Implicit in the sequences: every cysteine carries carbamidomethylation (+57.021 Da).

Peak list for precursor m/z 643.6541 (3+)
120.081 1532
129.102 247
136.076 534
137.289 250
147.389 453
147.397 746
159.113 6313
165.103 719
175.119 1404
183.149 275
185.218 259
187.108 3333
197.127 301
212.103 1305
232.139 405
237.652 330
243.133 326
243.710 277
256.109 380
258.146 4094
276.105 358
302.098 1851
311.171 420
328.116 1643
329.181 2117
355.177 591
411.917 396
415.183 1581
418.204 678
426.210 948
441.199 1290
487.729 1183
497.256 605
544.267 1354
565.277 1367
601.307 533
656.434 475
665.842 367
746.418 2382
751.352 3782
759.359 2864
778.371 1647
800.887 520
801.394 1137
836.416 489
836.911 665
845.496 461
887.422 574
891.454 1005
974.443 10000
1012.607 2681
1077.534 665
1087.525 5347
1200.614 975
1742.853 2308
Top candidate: SVAAVGDELISQGHFGADR
Estimated probability: 99%
Modifications: none; Monoisotopic mass: 1927.9388 Da; Error: +0.9 ppm; Share of listed intensity explained: 70%; Bond coverage: 12 of 18; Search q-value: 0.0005; Observed mass: 1927.940 Da; Termini: one end was not made by the enzyme; Order not shown by the fragments: S1-V2, G6-E8, G13-H14, G16-D18
Identified fragments:
120.081 1532 <imm. F>
129.102 247 <?>
136.076 534 <?>
137.289 250 <?>
147.389 453 <?>
147.397 746 <?>
159.113 6313 <a2>
165.103 719 <?>
175.119 1404 <y1>
183.149 275 <?>
185.218 259 <?>
187.108 3333 <b2>
197.127 301 <?>
212.103 1305 <?>
232.139 405 <?>
237.652 330 <?>
243.133 326 <EL internal>
243.710 277 <?>
256.109 380 <?>
258.146 4094 <b3>
276.105 358 <?>
302.098 1851 <GDE internal>
311.171 420 <b4-H2O>
328.116 1643 <?>
329.181 2117 <b4>
355.177 591 <?>
411.917 396 <?>
415.183 1581 <GDEL internal>
418.204 678 <y4>
426.210 948 <?>
441.199 1290 <?>
487.729 1183 <y9(2+)>
497.256 605 <?>
544.267 1354 <y10(2+)>
565.277 1367 <y5>
601.307 533 <?>
656.434 475 <?>
665.842 367 <?>
746.418 2382 <?>
751.352 3782 <y14(2+)>
759.359 2864 <y7>
778.371 1647 <?>
800.887 520 <y15(2+)>
801.394 1137 <?>
836.416 489 <y16(2+)>
836.911 665 <y16(2+)+i>
845.496 461 <?>
887.422 574 <y8>
891.454 1005 <?>
974.443 10000 <y9>
1012.607 2681 <?>
1077.534 665 <?>
1087.525 5347 <y10>
1200.614 975 <y11>
1742.853 2308 <y17>

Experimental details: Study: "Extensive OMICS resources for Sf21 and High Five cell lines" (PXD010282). Species in the dataset: Spodoptera frugiperda and Trichoplusia ni. The sample: strain: High Five; material: cells; extract: tryptic peptides, high pH reversed-phase prefractionated; method: MaxQuant Andromeda peak list, HCD FTMS. Proteins were proteolysed with trypsin. Fragment m/z values are singly charged equivalents where a charge could be assigned, and as recorded otherwise.